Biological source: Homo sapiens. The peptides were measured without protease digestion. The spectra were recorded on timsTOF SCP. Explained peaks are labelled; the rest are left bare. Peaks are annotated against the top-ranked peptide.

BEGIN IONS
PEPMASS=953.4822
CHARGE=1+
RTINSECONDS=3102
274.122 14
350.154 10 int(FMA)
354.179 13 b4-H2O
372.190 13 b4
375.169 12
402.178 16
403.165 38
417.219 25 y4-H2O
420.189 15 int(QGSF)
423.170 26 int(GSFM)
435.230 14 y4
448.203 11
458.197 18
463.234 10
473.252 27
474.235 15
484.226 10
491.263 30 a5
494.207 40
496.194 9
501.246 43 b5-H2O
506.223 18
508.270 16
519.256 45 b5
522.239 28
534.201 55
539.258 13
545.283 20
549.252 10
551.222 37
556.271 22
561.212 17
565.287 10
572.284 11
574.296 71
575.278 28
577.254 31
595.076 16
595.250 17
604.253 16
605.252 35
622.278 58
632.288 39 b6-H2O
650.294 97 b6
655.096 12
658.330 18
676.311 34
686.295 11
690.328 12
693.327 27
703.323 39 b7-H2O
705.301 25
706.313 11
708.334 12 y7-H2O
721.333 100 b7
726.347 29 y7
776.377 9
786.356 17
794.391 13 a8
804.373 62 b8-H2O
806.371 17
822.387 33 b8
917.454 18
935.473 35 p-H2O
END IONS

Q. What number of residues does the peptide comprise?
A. It contains 9 residues.

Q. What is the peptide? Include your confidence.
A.
1. VQGSFMATI	confident, 99%